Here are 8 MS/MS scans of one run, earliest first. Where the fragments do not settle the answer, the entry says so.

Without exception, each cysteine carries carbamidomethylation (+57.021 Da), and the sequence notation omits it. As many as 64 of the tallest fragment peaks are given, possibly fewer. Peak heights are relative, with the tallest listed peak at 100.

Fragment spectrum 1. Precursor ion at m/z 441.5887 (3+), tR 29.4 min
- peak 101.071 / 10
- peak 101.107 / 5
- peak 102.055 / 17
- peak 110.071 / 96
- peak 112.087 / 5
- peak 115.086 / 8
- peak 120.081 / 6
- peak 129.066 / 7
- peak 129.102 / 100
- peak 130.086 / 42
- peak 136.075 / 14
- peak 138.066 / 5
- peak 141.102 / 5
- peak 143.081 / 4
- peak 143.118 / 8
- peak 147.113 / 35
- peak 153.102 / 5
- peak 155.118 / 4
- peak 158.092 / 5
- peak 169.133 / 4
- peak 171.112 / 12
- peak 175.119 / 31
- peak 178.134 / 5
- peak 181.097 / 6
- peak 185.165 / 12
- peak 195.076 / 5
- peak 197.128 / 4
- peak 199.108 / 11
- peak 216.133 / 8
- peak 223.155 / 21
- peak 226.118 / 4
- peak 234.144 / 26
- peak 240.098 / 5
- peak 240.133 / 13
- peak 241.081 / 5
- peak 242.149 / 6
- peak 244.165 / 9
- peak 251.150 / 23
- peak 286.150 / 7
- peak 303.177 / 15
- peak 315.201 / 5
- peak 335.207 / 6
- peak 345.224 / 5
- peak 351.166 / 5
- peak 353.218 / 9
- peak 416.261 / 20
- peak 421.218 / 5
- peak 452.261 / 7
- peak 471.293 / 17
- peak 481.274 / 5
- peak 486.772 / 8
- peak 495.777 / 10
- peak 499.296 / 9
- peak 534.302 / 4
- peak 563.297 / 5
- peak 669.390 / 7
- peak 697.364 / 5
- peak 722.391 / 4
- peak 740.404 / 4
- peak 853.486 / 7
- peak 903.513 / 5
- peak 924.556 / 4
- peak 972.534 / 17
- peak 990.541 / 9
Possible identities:
* HLQRPSLASVSK, high, 90%
Annotated peaks:
101.071  imm(Q)
101.107  imm(K)
110.071  imm(H)
112.087  imm(R-NH3)
129.102  y1-H2O
130.086  y1-NH3
147.113  y1
216.133  y2-H2O
223.155  a2
234.144  y2
251.150  b2
315.201  y3-H2O
452.261  b8²⁺
486.772  b9-H2O²⁺
495.777  b9²⁺
903.513  b8
972.534  b9-H2O
990.541  b9

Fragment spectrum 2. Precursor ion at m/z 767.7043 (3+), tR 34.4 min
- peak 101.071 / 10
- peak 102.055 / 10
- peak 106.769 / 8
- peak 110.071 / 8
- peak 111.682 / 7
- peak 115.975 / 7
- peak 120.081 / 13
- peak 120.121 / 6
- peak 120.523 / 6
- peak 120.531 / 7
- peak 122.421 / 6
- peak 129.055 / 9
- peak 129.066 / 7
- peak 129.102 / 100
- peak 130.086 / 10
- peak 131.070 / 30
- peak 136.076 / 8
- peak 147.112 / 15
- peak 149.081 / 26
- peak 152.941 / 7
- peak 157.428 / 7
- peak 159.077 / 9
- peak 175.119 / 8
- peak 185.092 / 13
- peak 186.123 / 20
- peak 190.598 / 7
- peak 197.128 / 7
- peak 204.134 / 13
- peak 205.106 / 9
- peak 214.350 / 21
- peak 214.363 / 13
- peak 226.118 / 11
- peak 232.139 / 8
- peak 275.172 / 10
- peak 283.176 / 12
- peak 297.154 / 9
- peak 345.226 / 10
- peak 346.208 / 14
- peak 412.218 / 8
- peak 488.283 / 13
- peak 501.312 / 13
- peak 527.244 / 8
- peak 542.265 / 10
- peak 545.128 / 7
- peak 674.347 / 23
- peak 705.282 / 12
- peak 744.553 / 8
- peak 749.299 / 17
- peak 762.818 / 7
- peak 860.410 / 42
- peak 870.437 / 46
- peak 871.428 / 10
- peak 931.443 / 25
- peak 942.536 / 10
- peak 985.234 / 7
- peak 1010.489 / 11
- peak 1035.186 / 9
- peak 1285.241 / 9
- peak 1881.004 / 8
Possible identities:
* QQREPELETTGTAGEGEAAAAGK, high, 90%
Annotated peaks:
101.071  a1
102.055  imm(E)
129.102  y1-H2O
130.086  y1-NH3
147.112  y1
186.123  y2-H2O
204.134  y2
275.172  y3
346.208  y4
488.283  y6
542.265  b4
674.347  y8
860.410  y10
931.443  y11
1010.489  b8

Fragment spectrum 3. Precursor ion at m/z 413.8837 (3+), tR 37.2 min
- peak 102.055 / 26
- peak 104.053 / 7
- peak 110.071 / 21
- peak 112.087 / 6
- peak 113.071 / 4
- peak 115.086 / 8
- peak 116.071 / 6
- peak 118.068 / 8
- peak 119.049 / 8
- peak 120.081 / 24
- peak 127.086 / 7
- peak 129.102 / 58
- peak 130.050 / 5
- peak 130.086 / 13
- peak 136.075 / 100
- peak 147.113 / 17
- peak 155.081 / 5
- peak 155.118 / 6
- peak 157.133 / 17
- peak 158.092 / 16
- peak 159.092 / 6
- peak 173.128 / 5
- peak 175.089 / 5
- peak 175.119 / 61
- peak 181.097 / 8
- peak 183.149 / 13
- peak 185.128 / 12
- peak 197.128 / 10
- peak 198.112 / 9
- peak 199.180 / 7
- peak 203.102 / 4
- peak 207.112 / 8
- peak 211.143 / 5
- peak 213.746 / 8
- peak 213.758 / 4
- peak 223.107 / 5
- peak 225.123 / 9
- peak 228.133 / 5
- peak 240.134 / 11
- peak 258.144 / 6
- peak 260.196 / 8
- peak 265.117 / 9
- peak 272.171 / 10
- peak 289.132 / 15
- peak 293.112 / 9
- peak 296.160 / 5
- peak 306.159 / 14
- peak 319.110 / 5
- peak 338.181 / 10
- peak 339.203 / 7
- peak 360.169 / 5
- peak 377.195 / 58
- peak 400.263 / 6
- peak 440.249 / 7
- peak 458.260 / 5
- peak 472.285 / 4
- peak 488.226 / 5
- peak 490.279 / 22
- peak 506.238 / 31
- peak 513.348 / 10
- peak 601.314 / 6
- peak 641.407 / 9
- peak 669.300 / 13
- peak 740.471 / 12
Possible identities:
* EKVTIYEAMR, very high, 99%
Annotated peaks:
102.055  a1
104.053  imm(M)
112.087  imm(R-NH3)
136.075  imm(Y)
158.092  y1-NH3
175.119  y1
240.134  b2-H2O
258.144  b2
265.117  int YE-CO
289.132  y2-NH3
293.112  int YE
306.159  y2
339.203  b3-H2O
360.169  y3-NH3
377.195  y3
440.249  b4-H2O
458.260  b4
488.226  y4-H2O
506.238  y4
669.300  y5

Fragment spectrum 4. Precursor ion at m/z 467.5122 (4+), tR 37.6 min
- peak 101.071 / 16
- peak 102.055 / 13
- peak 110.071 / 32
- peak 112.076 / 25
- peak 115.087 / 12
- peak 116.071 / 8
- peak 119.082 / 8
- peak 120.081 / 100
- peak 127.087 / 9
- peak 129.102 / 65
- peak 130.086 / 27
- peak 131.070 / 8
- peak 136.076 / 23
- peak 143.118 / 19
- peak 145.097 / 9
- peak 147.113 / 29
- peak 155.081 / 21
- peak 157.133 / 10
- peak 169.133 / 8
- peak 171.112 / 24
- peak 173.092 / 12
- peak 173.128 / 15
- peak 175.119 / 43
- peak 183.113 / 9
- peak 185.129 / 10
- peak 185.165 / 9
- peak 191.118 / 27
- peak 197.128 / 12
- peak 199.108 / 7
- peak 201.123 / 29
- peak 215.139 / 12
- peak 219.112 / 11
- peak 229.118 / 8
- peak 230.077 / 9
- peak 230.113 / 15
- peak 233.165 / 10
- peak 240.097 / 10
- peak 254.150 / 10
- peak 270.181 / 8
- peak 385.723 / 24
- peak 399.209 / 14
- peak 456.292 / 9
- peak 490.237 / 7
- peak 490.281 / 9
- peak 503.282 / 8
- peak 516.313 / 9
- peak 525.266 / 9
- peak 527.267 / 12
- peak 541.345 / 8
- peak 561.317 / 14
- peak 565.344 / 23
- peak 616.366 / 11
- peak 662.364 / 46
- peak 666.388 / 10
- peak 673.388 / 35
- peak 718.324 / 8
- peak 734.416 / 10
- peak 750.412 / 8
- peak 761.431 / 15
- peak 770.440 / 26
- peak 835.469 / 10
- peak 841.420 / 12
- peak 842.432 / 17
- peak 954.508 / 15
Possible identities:
* KKVDNADLAAAPGLEQVK, high, 90%
Annotated peaks:
101.071  imm(Q)
102.055  imm(E)
129.102  b2²⁺
130.086  y1-NH3
147.113  y1
385.723  y7²⁺
503.282  y4
525.266  int PGLEQ
616.366  y5
673.388  y6
770.440  y7

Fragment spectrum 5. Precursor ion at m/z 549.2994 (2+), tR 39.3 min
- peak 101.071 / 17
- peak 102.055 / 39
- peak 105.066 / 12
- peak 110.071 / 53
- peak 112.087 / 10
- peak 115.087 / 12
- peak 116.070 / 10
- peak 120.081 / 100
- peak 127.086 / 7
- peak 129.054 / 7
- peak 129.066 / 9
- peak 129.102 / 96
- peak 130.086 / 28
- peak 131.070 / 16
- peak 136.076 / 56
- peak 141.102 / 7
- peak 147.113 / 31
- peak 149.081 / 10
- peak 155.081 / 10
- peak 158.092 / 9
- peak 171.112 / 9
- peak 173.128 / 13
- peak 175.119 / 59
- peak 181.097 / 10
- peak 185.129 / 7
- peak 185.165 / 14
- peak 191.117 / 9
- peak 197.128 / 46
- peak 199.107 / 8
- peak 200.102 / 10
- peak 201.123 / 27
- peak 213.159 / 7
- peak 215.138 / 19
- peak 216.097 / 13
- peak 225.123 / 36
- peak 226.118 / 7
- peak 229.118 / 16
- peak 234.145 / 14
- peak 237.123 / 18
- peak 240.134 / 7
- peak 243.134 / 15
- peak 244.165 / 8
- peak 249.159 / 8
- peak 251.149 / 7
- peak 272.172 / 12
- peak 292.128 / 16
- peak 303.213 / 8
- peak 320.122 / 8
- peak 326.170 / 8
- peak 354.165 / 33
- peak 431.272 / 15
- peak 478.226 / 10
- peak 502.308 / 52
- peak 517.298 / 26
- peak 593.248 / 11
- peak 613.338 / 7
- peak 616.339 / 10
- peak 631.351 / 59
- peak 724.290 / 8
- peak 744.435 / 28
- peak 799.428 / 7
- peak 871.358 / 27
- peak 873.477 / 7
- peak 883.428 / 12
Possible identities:
* [-17.0265]-QLELEAQKR, very high, 99%
Annotated peaks:
101.071  imm(Q)
102.055  imm(E)
112.087  imm(R-NH3)
158.092  y1-NH3
175.119  y1
197.128  a2
225.123  b2
303.213  y2
326.170  a3
354.165  b3
431.272  y3
502.308  y4
613.338  y5-H2O
631.351  y5
744.435  y6
873.477  y7
Probable second peptide in the scan: VEFMDDTSR [z=2] - b2 229.118, y4 478.226, y5 593.248, y6 724.290, y7 871.358

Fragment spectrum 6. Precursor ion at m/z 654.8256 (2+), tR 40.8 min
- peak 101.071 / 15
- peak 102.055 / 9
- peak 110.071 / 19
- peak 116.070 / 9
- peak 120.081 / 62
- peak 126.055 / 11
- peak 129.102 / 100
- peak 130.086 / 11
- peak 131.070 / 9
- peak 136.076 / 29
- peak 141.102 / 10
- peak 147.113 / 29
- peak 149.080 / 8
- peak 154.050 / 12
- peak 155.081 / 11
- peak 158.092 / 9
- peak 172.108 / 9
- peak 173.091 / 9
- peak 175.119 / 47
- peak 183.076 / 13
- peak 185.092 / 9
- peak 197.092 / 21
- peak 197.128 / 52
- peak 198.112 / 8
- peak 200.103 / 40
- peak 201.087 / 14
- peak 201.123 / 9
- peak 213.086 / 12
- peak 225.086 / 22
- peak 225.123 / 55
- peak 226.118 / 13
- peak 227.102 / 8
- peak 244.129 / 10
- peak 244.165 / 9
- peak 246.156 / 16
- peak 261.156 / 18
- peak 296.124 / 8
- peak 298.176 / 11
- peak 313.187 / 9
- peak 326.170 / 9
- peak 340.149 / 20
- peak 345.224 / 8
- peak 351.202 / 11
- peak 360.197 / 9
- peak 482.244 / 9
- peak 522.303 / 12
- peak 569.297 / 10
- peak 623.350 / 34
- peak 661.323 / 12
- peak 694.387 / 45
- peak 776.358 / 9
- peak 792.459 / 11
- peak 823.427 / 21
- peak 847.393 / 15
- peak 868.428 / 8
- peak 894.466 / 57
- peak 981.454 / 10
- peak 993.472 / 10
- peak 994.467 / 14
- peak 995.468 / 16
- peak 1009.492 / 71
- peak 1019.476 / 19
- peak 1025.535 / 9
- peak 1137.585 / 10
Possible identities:
* DPAPDAAASLPAGR, low, 55%
* another sequence or form, low, 45%
Annotated peaks:
158.092  y1-NH3
175.119  y1
185.092  a2
213.086  b2
1025.535  y11

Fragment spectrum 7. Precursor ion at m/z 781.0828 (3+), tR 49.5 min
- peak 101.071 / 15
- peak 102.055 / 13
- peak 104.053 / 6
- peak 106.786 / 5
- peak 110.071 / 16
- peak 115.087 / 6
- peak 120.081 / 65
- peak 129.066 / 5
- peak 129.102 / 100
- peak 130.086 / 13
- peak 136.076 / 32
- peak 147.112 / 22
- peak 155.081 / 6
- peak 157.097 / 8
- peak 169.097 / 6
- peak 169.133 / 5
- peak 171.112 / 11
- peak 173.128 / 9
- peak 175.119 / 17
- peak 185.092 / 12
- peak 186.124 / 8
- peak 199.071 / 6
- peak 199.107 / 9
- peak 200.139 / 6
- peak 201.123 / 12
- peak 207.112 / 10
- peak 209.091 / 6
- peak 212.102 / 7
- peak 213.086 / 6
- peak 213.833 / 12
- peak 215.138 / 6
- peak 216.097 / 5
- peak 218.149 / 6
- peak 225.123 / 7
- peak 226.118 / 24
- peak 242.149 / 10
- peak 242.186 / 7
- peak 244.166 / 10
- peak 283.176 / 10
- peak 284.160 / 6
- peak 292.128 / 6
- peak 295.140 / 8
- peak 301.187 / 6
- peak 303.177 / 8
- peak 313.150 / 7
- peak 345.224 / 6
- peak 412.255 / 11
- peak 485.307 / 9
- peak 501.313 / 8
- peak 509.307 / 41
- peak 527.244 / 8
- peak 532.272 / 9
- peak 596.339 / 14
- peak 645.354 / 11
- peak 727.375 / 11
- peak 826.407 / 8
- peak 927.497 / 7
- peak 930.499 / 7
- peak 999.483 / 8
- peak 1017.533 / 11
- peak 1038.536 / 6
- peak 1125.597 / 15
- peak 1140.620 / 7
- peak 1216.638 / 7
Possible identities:
* LKSPALSSTTTEPTSLMSPPPAK, high, 90%
Annotated peaks:
102.055  imm(E)
104.053  imm(M)
129.102  y1-H2O
130.086  y1-NH3
147.112  y1
200.139  y2-H2O
201.123  y2-NH3
218.149  y2
242.186  b2
412.255  y4
509.307  y5
596.339  y6
727.375  y7
927.497  y9
1125.597  y11
1216.638  b12

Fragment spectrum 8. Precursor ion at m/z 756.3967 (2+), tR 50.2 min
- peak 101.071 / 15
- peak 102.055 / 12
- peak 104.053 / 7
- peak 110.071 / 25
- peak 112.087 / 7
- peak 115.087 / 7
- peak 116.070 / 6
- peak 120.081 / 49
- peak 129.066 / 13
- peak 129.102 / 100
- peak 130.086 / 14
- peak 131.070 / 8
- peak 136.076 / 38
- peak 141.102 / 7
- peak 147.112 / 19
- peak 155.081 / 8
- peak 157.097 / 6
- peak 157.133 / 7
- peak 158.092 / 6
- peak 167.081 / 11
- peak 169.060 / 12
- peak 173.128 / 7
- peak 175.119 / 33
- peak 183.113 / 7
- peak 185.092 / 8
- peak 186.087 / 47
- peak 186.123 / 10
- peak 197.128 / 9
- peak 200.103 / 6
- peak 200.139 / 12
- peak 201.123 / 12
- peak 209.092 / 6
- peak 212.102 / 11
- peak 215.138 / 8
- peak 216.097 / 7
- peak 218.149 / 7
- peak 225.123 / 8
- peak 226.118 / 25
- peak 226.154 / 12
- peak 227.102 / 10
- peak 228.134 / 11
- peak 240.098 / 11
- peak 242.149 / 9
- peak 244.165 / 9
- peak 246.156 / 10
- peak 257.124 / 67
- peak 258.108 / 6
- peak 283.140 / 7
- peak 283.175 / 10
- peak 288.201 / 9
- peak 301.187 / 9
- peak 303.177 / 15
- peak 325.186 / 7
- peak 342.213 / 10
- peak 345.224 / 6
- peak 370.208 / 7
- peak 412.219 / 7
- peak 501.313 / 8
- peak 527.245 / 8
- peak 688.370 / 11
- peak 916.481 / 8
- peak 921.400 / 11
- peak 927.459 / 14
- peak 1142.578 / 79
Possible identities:
* GQAIPELDSNLQAR, very high, 99%
Annotated peaks:
101.071  imm(Q)
102.055  imm(E)
112.087  imm(R-NH3)
158.092  a2
169.060  b2-NH3
175.119  y1
186.087  b2
240.098  b3-NH3
246.156  y2
257.124  b3
342.213  a4
370.208  b4
688.370  y6
916.481  y8
1142.578  y10

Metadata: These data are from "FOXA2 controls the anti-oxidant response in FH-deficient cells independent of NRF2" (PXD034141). Sampled organism(s): Mus musculus. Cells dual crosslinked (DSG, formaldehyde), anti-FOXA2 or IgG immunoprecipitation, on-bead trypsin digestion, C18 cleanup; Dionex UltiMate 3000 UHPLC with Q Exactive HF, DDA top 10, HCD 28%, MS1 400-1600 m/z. Sample conditions: strain: Fh1-/- clone 1 cell line; material: cells; genotype: Fh1 knockout; time: 48 hours culture; extract: RIME immunoprecipitation, on-bead tryptic digest. Cleaved with trypsin. Acquisition: HCD on Q Exactive HF.